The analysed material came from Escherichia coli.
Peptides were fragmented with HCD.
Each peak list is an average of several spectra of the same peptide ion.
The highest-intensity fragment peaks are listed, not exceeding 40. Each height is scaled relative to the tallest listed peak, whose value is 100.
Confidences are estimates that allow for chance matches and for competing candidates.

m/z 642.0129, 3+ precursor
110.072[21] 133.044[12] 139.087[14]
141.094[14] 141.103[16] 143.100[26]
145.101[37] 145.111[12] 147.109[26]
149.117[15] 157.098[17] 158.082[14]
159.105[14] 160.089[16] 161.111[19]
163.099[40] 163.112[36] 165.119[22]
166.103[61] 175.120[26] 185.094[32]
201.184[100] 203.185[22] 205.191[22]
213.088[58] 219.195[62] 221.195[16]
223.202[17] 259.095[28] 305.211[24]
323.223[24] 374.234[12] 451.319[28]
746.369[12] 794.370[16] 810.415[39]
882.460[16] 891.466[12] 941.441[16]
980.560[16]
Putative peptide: [iTRAQ8plex]-STC[Carbamidomethyl]TGVEMFRK[iTRAQ8plex]
Confidence in the match: tentative, 60%
Other candidates: another sequence or form (tentative, 40%)
Fragment annotation: y1 at 451.32 | cleaved tag at 305.21 | immonium C(cam) at 133.04